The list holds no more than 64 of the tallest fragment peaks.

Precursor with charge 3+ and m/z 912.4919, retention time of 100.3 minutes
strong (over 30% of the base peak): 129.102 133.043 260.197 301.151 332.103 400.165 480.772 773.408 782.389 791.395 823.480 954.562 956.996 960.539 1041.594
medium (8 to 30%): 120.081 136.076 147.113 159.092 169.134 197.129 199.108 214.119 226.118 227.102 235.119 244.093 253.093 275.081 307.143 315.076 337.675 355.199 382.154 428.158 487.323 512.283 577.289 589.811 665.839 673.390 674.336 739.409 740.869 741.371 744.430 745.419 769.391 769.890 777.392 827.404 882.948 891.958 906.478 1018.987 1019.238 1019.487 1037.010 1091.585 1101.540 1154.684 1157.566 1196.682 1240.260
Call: (carb)-SLGLPRGVHMSTSNTISPLAADLNLK
Reliability: good
Calculated mass: 2734.4436 Da; Mass error: +3.8 ppm; Protein match: Protein PRRC2C-like (LOC113493000, A0A7E5VE28); Residues: 1585-1610; Species: Trichoplusia ni; Measured neutral mass: 2734.454 Da; Order taken from the database: S1-G3, L4-V8, T12-N14, P18-L19, A21-D22, L23-N24
Assigned peaks:
y1-H2O: 129.102
y1: 147.113
b2-H2O: 226.118
y2: 260.197
b3: 301.151
b9++: 480.772
y4: 487.323
b11++: 589.811
y6: 673.390
b14++: 740.869
b14++ iso1: 741.371
y7: 744.430
b15-H2O++: 782.389
b15++: 791.395
b8: 823.480
b17-NH3++: 882.948
p-H2O+++: 906.478
y9: 954.562
y18++: 956.996
b9: 960.539
y10: 1041.594
b10: 1091.585
y11: 1154.684

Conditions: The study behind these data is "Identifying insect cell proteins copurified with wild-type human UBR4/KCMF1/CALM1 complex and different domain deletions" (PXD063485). The sample was taken from Trichoplusia ni. Sample details: strain: High Five cells; material: purified recombinant human UBR4/KCMF1/CALM1 complex with copurified insect proteins; extract: HisTrap affinity and size-exclusion purification. The enzyme used for digestion was trypsin. The spectra come from Orbitrap Exploris 480, and fragmentation was by HCD.